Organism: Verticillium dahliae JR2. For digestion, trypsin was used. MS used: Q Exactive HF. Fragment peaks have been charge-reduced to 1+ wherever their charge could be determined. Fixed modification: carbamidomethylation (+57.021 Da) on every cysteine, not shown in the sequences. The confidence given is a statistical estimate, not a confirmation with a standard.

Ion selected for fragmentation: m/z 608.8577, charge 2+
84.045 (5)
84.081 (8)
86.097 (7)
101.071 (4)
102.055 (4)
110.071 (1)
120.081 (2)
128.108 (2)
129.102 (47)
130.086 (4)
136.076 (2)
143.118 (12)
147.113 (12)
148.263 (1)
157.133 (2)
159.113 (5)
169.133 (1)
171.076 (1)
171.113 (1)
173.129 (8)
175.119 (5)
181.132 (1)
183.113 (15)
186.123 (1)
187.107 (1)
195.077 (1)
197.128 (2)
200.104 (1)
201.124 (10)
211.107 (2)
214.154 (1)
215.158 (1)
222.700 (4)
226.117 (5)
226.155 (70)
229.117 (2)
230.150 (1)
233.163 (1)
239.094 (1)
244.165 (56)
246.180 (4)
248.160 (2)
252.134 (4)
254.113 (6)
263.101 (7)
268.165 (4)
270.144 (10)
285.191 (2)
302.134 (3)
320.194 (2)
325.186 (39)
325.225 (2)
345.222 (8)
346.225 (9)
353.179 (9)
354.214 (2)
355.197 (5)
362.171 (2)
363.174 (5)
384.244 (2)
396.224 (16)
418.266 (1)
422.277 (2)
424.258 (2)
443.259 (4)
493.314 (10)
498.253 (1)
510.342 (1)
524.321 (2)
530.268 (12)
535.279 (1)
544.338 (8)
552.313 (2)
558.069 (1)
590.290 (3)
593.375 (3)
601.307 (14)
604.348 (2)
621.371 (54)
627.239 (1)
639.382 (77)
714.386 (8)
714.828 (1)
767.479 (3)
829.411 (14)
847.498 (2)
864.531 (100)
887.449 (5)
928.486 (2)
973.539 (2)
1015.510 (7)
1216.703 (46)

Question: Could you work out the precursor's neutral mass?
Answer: The value is 1215.701 Da, the product of (m/z − 1.00728) and 2.

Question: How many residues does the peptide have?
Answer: 12 amino acid residues.

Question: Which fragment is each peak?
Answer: 147.113 (y1 +K), 244.165 (y2 +P), 443.259 (y4 +AQ), 639.382 (y6 +PV), 320.194 (y6++), 767.479 (y7 +K), 384.244 (y7++), 864.531 (y8 +P), 254.113 (b3 +(-17.03)-QAA), 353.179 (b4 +V), 973.539 (b10), 129.102 (y1-H2O), 130.086 (y1-NH3), 226.155 (y2-H2O), 354.214 (y3-H2O), 355.197 (y3-NH3), 847.498 (y8-NH3), 424.258 (y8-NH3++), 84.045 (a1), 226.117 (a3), 325.186 (a4), 1216.703 (parent), 268.165 (int AVP), 325.225 (int VPK), 396.224 (int PVAQ), 422.277 (int VPKP), 493.314 (int PKPVA), 621.371 (int PKPVAQ), 84.081 (imm K-NH3), 101.071 (imm Q)

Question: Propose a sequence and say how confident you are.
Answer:
* (-17.03)-QAAVPKPVAQPK [0.95]